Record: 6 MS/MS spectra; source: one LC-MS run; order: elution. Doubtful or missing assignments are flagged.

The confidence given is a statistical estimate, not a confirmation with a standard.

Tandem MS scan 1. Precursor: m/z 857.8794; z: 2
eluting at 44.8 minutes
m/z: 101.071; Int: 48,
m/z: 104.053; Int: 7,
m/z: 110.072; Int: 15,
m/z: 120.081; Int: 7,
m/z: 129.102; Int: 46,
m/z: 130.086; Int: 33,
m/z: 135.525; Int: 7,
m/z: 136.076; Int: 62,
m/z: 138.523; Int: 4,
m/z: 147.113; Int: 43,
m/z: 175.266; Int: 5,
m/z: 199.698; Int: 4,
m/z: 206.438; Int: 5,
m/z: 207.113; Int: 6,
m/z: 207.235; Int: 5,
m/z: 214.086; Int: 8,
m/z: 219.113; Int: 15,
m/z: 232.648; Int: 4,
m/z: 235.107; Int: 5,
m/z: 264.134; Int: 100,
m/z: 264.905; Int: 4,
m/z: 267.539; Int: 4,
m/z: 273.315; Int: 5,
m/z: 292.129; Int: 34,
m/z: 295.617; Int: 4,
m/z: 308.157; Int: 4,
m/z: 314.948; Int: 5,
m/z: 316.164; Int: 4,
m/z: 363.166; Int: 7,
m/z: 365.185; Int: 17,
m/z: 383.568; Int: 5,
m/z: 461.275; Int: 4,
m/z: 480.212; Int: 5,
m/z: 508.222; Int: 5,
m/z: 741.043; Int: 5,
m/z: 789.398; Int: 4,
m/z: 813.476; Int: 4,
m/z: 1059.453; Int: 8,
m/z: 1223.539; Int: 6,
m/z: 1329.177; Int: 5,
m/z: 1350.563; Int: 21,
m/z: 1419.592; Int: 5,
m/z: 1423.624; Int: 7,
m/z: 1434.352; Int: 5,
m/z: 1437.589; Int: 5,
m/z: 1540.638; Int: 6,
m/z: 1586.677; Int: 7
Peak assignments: 264.134 a2, 136.076 Imm-Y, 101.071 a1, 129.102 y1-H2O, 147.113 y1, 292.129 b2, 130.086 y1-NH3, 1350.563 b10, 365.185 y3, 1059.453 y8-NH3, 104.053 Imm-M, 120.081 Imm-F, 1586.677 y12, 1423.624 y11, 363.166 b3, 1223.539 y9, 207.113 YA-CO internal, 235.107 YA internal, 480.212 y4, 1419.592 b11-H2O, 1437.589 b11
Best candidate: (cam)-AYAEFYRNYDSMK
Conf.: likely, 80%

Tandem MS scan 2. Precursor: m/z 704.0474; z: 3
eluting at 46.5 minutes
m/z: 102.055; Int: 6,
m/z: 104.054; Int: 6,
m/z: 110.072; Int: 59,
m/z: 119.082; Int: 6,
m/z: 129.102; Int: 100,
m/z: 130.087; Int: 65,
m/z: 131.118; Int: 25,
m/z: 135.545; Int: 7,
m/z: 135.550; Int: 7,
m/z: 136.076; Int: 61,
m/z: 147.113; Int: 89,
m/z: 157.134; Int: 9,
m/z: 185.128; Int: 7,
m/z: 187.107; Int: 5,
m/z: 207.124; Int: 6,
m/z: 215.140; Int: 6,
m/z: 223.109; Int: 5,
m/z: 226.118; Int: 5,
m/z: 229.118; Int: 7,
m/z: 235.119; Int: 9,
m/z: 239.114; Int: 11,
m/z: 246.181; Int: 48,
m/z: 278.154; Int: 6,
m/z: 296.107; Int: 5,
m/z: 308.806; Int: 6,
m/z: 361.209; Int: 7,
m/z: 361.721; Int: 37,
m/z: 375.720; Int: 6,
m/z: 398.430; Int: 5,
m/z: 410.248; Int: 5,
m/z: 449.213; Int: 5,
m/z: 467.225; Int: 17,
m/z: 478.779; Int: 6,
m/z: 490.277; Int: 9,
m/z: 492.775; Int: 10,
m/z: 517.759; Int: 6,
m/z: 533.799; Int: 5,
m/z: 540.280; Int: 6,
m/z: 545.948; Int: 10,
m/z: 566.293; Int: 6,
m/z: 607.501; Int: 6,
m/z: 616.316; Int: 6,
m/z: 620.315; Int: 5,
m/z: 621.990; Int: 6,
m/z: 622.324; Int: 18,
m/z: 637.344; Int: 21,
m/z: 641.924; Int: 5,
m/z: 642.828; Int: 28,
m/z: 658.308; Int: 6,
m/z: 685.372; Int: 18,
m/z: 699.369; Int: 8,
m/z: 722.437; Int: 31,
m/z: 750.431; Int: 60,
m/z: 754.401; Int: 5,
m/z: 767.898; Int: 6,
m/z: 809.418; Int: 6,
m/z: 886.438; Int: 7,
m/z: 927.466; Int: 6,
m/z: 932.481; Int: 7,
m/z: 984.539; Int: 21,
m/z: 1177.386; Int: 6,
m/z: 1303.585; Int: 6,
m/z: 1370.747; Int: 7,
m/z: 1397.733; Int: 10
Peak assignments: 129.102 y1-H2O, 147.113 y1, 130.087 y1-NH3, 136.076 Imm-Y, 750.431 b6, 110.072 Imm-H, 246.181 y2, 722.437 a6, 642.828 b11++, 637.344 b5, 984.539 b8, 467.225 HTID internal, 239.114 HT internal, 1397.733 b12, 492.775 b8++, 490.277 b4, 235.119 PH internal, 699.369 b12++, 361.209 y3, 932.481 b16++, 229.118 ID internal, 207.124 PH-CO internal, 375.720 b6++, 809.418 b14-H2O++, 215.140 TI internal, 102.055 Imm-E, 767.898 b13++, 620.315 b5-NH3
Best candidate: YAVRFIPHENGIHTIDVK selected as M+1
Conf.: near certain, 99%

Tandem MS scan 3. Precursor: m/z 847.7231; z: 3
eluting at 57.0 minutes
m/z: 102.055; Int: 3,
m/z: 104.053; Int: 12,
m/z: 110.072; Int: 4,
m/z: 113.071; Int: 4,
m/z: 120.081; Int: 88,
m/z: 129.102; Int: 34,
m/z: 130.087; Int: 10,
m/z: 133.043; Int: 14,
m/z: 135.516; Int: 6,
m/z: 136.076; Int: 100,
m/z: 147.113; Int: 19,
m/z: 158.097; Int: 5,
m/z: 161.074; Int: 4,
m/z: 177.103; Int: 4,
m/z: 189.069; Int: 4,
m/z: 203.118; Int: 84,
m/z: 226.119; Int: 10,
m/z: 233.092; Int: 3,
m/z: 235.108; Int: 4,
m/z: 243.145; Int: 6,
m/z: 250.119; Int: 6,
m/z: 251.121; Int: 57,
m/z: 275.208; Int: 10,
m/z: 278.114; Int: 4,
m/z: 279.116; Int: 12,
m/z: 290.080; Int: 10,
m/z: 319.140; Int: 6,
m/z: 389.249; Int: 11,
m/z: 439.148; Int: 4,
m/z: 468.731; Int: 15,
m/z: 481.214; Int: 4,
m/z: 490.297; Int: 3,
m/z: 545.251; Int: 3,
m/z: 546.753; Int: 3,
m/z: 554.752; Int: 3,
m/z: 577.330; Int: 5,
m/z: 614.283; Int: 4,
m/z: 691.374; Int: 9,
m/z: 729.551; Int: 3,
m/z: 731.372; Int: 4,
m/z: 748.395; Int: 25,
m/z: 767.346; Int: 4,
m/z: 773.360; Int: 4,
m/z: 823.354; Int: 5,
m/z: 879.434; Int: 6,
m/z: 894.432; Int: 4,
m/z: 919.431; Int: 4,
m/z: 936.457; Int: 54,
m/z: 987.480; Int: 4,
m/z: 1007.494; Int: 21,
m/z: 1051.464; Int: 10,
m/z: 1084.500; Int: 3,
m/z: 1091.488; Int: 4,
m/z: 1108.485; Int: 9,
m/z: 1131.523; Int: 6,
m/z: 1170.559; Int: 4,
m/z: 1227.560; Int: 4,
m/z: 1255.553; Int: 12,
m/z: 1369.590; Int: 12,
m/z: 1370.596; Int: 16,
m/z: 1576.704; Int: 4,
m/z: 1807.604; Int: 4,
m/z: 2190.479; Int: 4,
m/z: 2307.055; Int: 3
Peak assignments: 136.076 Imm-Y, 120.081 Imm-F, 251.121 a2, 936.457 y9, 129.102 y1-H2O, 748.395 y7, 1007.494 y10, 147.113 y1, 1370.596 b11 M+1, 468.731 y9++, 133.043 Imm-C(cam), 104.053 Imm-M, 1369.590 b11, 279.116 b2, 1255.553 b10, 389.249 y3, 275.208 y2, 290.080 C(cam)E internal, 130.087 y1-NH3, 1051.464 b8, 691.374 y6, 1108.485 b9, 250.119 NY-CO internal, 319.140 GFN internal, 879.434 y8, 243.145 NK internal, 823.354 b6, 577.330 y5, 439.148 b3, 919.431 y9-NH3, 278.114 NY internal, 1170.559 y11, 189.069 GM internal, 1227.560 a10, 731.372 y7-NH3, 161.074 GM-CO internal, 235.108 YA internal, 554.752 b9++, 490.297 y4, 102.055 Imm-E, 545.251 C(cam)EVR internal
Best candidate: FMC(cam)EVRVEGFNYAGMGNSTNKK selected as M+2
Conf.: likely, 65%
Close rivals: FMC(cam)EVRVEGFN(deam)YAGMGNSTNKK selected as M+1 [long shot, 35%]
The extra dalton could be deamidation or an isotope peak.

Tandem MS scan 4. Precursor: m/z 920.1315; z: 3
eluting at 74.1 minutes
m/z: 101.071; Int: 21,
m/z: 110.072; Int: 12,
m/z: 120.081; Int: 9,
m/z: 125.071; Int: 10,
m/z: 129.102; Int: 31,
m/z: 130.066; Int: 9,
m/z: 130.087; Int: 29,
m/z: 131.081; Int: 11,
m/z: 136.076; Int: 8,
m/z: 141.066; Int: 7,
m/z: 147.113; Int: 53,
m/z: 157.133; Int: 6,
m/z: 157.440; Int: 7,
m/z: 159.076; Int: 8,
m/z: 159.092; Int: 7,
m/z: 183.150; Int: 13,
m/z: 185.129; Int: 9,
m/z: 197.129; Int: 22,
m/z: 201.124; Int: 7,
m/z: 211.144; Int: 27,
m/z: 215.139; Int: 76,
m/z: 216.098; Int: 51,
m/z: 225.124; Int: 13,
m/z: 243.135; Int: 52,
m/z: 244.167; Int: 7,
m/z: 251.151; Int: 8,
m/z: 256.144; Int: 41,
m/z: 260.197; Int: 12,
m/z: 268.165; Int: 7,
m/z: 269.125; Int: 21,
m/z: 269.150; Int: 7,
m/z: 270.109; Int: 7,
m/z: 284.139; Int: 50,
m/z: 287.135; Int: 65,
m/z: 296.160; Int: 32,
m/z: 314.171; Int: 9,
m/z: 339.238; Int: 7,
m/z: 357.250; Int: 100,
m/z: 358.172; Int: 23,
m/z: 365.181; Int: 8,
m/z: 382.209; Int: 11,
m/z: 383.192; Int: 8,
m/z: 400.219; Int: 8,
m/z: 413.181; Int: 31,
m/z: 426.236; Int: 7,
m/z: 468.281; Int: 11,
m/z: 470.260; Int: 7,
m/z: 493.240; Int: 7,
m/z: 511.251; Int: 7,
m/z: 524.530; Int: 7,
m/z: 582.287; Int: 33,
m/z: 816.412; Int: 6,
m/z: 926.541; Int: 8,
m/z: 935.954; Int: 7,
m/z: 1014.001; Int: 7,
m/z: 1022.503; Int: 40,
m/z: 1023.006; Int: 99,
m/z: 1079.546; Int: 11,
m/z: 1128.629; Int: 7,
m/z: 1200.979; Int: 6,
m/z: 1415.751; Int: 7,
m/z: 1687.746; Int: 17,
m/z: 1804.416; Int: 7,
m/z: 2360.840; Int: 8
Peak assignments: 357.250 y3, 215.139 a2, 287.135 ASQ internal, 147.113 y1, 243.135 b2, 216.098 SQ internal, 284.139 PW internal, 256.144 PW-CO internal, 582.287 b6-H2O, 296.160 b3-H2O, 129.102 y1-H2O, 413.181 PWE internal, 130.087 y1-NH3, 211.144 LP internal, 358.172 ASQA internal, 101.071 Imm-Q, 269.125 ASQ-H2O internal, 183.150 LP-CO internal, 225.124 b2-H2O, 260.197 y2, 468.281 y4-H2O, 131.081 AS-CO internal, 185.129 LA internal, 314.171 b3, 400.219 LASQ internal, 159.076 AS internal, 926.541 y8, 383.192 b4-H2O, 141.066 AS-H2O internal, 1415.751 y13, 1128.629 y10, 159.092 Imm-W, 511.251 b5-H2O, 339.238 y3-H2O, 816.412 y15++, 157.133 LA-CO internal
Best candidate: ELASQALPWESESAETTGRNLEPLK selected as M+2
Conf.: very likely, 90%

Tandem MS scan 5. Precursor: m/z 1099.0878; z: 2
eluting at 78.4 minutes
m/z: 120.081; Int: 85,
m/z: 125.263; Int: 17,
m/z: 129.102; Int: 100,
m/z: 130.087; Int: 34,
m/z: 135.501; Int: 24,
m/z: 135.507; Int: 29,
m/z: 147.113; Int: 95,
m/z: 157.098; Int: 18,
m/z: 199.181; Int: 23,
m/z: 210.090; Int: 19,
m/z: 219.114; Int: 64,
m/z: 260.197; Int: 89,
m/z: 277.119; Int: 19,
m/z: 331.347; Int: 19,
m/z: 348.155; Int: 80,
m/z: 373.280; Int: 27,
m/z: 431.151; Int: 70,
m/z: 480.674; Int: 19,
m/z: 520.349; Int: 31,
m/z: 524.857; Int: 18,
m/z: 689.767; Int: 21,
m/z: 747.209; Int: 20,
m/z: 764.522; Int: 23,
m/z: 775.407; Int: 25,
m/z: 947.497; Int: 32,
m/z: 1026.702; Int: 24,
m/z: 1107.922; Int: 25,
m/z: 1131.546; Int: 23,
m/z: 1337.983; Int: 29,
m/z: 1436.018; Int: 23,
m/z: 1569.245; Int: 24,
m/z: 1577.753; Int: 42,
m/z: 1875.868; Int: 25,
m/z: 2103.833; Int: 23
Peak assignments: 129.102 y1-H2O, 147.113 y1, 260.197 y2, 120.081 Imm-F, 348.155 b3, 431.151 NSND internal, 219.114 b2, 1577.753 b15, 130.087 y1-NH3, 947.497 b9, 520.349 y4, 373.280 y3, 775.407 b7, 277.119 FE internal
Best candidate: AFEVTARATSLNSNDVFILK selected as M+1
Conf.: very likely, 90%

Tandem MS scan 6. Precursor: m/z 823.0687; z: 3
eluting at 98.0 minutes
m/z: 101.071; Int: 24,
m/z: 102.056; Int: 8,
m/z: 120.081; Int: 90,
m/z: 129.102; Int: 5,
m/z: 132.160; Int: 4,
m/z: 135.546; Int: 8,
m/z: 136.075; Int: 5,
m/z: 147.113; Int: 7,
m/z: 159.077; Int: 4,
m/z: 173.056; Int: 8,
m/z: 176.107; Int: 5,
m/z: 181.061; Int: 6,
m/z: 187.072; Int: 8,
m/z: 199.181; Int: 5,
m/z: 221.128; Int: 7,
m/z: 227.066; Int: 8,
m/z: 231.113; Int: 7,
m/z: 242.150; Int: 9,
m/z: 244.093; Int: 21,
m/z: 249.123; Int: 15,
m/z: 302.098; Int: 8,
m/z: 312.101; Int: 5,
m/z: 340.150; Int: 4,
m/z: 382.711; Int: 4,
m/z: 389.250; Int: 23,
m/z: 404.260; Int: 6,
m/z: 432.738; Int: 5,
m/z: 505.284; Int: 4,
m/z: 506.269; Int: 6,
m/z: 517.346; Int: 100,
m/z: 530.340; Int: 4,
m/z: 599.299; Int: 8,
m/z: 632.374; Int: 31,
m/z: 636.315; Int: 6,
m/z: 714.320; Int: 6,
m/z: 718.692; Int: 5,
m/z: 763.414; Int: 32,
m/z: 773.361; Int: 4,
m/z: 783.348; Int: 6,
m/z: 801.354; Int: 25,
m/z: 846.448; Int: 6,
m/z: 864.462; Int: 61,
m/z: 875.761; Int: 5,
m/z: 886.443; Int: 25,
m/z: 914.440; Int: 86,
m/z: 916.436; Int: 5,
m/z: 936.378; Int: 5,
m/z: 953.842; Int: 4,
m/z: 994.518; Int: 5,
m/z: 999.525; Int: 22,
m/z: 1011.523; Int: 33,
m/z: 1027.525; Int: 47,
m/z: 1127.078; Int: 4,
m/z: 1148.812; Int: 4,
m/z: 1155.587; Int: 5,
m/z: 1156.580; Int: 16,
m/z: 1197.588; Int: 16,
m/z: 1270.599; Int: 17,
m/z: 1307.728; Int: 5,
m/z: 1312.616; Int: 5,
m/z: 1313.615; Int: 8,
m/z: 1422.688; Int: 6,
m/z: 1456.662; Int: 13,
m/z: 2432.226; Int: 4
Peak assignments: 517.346 y4, 120.081 Imm-F, 914.440 b8, 864.462 y7, 1027.525 b9, 1011.523 y8, 763.414 y6, 632.374 y5, 886.443 a8, 801.354 b7, 101.071 Imm-Q, 999.525 a9, 244.093 QD internal, 1270.599 b11, 1197.588 y10, 249.123 FT internal, 1456.662 b13, 242.150 LQ internal, 102.056 Imm-E, 302.098 DGE internal, 599.299 b5, 173.056 DG internal, 187.072 GE internal, 1313.615 y11 M+1, 221.128 FT-CO internal, 147.113 y1, 231.113 FT-H2O internal, 783.348 b7-H2O, 404.260 y3, 714.320 b6, 1422.688 y12-H2O, 506.269 y8++, 846.448 y7-H2O, 1155.587 b10, 312.101 b3-H2O, 994.518 y8-NH3, 129.102 y1-H2O, 1312.616 y11, 432.738 y7++, 773.361 a7, 159.077 GE-CO internal
Best candidate: C(pyrocam)SVIRDSLLQDGEFTMDLRTK
Conf.: likely, 70%

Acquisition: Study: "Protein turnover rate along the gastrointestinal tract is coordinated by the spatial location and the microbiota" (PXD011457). This one is from Mus musculus. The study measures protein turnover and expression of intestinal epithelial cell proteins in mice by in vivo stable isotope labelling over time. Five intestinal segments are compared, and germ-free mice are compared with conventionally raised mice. The sample: fraction: SAX fraction pH 3. Proteins were proteolysed with trypsin. The experiment used HCD for fragmentation.